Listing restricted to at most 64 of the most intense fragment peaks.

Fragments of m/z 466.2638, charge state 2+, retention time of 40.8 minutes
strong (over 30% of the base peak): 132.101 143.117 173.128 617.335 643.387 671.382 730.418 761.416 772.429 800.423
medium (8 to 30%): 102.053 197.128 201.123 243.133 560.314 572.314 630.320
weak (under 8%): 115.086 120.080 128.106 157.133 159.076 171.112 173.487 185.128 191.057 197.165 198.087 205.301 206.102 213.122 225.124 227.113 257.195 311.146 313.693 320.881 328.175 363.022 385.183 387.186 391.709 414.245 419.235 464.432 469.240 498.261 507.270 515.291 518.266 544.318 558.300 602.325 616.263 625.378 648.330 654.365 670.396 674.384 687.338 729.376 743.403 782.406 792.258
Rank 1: GLSRTGVEL
ID confidence: secure, 99%
Formula: C39H70N12O14; Theoretical neutral mass: 930.5134 Da; Intensity explained: 69%; From protein: Filamin-A (FLNA, P21333); Precursor neutral mass: 930.513 Da; Stretches of unproven order: G1-L2
Marked peaks:
132.101 → y(1)
674.384 → y(6)
761.416 → y(7)
171.112 → b(2)
414.245 → b(4)
515.291 → b(5)
572.314 → b(6)
671.382 → b(7)
800.423 → b(8)
243.133 → y(2)-H2O
743.403 → y(7)-H2O
498.261 → b(5)-NH3
654.365 → b(7)-NH3
782.406 → b(8)-H2O
391.709 → b(8)-H2O^2
143.117 → a(2)
544.318 → a(6)
643.387 → a(7)
772.429 → a(8)
159.076 → TG internal
173.128 → LS-CO internal
201.123 → LS internal
387.186 → TGVE internal
102.053 → imm E

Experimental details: The sample is from Homo sapiens. Experimental condition: run type: fraction series; strain: SK-N-MC expressing HLA-A*02:01; material: cells; health: Ewing sarcoma; treatment: untreated; extract: HLA class I peptides (bb7.2 immunoprecipitation); fraction: 6. Peptides analyzed as is, no protease digest. Recorded on Orbitrap Fusion.